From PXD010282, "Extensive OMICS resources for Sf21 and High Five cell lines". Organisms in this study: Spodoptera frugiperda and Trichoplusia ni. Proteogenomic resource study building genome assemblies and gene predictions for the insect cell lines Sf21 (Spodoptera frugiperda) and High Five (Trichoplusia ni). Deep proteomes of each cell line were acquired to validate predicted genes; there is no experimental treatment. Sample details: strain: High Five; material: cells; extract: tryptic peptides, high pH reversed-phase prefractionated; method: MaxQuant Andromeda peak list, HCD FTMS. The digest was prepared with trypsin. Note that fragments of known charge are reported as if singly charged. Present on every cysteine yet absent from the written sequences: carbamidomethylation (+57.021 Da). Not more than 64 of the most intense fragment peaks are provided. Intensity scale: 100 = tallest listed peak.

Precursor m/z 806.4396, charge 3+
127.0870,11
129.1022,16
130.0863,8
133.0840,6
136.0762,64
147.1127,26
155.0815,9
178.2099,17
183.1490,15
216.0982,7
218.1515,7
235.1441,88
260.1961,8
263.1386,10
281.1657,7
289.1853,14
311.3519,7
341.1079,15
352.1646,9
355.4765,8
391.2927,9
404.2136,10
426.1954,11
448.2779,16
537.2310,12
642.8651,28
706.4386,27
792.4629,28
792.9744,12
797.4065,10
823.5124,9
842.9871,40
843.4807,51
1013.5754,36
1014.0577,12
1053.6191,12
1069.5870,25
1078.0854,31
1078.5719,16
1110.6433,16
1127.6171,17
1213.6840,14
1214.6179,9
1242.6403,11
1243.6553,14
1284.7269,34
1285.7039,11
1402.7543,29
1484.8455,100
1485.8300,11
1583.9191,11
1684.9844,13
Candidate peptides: {"YVQDNLTVTVASLGRPSIVN(deam)AAK": "near certain"}
Mods: deamidation on N20
Formula: C106H177N29O35
Precursor error: +0.3 ppm
Explained intensity: 61%
Backbone bonds with an ion: 13 of 22
Protein: T-complex protein 1 subunit alpha (LOC113496858, A0A7E5VV65)
Protein's organism: Trichoplusia ni
Observed mass: 2416.297 Da
Stretches of unproven order: D4-L6, T9-V10, S12-L13, G14-V19
Peaks accounted for:
* 129.10 = y1-H2O
* 130.09 = y1-NH3
* 136.08 = Imm-Y
* 147.11 = y1
* 218.15 = y2
* 235.14 = a2
* 263.14 = b2
* 289.19 = y3
* 404.21 = y4
* 642.87 = y13^2
* 792.46 = y16^2
* 842.99 = y17^2
* 1013.58 = y10
* 1014.06 = y20^2
* 1069.59 = y21-NH3^2
* 1078.09 = y21^2
* 1127.62 = y22^2
* 1213.68 = y12
* 1284.73 = y13
* 1484.85 = y15
* 1583.92 = y16
* 1684.98 = y17